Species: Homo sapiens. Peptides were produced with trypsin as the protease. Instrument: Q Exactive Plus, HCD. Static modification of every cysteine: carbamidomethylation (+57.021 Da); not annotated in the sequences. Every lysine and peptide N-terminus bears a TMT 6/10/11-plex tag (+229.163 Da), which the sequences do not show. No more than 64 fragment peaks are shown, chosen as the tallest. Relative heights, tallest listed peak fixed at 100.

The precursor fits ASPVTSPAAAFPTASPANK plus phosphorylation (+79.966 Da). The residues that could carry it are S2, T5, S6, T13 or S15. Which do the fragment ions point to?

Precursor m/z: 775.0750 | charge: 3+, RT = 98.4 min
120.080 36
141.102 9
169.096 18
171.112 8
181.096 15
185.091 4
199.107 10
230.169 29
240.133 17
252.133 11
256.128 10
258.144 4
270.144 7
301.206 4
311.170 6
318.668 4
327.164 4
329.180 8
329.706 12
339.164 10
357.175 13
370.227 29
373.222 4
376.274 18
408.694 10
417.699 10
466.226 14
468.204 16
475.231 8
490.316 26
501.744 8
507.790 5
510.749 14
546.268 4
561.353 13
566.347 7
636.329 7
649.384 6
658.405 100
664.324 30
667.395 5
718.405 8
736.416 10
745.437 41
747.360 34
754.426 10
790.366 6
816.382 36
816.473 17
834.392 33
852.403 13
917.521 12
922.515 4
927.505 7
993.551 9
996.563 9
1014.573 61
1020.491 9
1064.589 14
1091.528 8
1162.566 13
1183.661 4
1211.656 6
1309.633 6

Fits S2, not T5: b2 at 468.204 and b4 at 664.324. Supporting ion data: b2 at 468.204 and b4 at 664.324. Fit: S2, not S6. The modification must be on S2, not on T13, to fit b2 at 468.204, b4 at 664.324 and y8 at 1014.573. The modified site is S2, giving AS[+79.9663]PVTSPAAAFPTASPANK.

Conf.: 0.99
Peak labels:
mz,ion
120.080,imm F
141.102,internal PA-CO
169.096,internal PA
171.112,internal PT-CO
181.096,internal PT-H2O
185.091,internal SP
199.107,internal PT
230.169,tag ion
240.133,internal PAA
252.133,internal PTA-H2O
256.128,internal SPA
270.144,internal PTA
301.206,b1
311.170,internal PAAA
327.164,internal SPAA
329.706,y4++
357.175,internal TSPA
370.227,b2-H3PO4
373.222,y5++
376.274,y1
468.204,b2
490.316,y2
507.790,y8++
561.353,y3
566.347,b4-H3PO4
636.329,a4
658.405,y4
664.324,b4
667.395,b5-H3PO4
745.437,y5
747.360,b5-H2O
754.426,b6-H3PO4
816.473,y6
834.392,b6-H2O
852.403,b6
917.521,y7
922.515,b8-H3PO4
993.551,b9-H3PO4
996.563,y8-H2O
1014.573,y8
1020.491,b8
1064.589,b10-H3PO4
1091.528,b9
1162.566,b10
1211.656,b11-H3PO4
1309.633,b11